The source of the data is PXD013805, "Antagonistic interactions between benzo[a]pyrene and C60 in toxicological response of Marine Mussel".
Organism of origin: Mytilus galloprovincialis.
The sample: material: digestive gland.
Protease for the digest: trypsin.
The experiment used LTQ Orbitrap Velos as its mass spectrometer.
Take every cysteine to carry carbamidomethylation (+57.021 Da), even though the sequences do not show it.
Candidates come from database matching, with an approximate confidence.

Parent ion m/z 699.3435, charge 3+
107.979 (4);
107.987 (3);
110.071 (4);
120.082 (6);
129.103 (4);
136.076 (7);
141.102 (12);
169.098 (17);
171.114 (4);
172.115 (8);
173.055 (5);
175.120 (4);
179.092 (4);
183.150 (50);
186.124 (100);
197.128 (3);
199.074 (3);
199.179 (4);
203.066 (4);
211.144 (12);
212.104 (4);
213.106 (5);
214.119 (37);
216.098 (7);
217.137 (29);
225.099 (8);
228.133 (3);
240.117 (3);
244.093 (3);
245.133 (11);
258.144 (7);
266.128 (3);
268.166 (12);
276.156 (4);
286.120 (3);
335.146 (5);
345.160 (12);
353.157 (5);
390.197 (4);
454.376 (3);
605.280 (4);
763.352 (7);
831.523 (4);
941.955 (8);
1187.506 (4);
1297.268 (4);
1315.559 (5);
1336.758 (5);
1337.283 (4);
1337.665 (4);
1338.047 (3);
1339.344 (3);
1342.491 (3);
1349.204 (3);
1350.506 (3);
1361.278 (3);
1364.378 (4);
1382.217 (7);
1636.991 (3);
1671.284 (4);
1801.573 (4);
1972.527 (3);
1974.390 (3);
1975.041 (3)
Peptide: NVMLLPIGASDDGAHSQNEK (90%)
Modifications: none
Formula: C87H142N26O32S
Mass error: +3.9 ppm
Intensity explained: 46%
Cleavages seen: 8 of 19
Taxon: Mytilus galloprovincialis
Precursor neutral mass: 2095.009 Da
Stretches of unproven order: N1-V2, P6-I7, G8-A9, S10-H15, S16-Q17, E19-K20
Peak labels: 276.156 y2, 390.197 y3, 605.280 y5, 1187.506 y11, 1315.559 y13, 763.352 y15^2+, 941.955 y18^2+, 214.119 b2, 345.160 b3, 129.103 y1-18, 258.144 y2-18, 1337.665 b14-17, 186.124 a2, 216.098 int. GAS, 244.093 int. DGA, 266.128 int. GAH, 268.166 int. PIG, 335.146 int. HSQ-18, 353.157 int. HSQ, 110.071 immonium H